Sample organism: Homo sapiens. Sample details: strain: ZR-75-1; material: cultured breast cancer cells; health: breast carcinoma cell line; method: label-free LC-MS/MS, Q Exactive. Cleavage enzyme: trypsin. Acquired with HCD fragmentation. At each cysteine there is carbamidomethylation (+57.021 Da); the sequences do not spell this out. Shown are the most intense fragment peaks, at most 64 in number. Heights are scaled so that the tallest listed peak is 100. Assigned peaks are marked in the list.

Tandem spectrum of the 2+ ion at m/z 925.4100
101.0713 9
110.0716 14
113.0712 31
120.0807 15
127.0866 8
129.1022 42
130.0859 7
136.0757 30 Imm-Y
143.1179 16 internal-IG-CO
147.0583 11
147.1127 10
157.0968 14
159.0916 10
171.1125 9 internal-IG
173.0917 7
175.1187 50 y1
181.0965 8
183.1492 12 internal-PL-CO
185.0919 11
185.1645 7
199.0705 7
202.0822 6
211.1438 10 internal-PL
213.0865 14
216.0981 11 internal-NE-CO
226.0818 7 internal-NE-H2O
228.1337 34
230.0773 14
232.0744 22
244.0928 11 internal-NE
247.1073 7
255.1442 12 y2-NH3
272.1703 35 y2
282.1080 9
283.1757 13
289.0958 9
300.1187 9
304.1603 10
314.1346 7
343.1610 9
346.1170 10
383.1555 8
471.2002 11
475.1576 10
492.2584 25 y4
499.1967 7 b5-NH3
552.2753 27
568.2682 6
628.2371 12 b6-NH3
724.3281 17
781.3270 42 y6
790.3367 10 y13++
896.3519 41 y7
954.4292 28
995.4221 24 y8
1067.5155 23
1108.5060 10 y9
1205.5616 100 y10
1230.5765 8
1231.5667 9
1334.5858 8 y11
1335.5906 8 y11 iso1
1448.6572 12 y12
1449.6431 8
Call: (carb)-GIGMNEPLVDCEGYPR, 0.99
Chemical formula: C77H120N22O27S2; Calculated mass: 1848.8135 Da; Bond coverage: 11 of 15; Species: Homo sapiens; Measured neutral mass: 1848.805 Da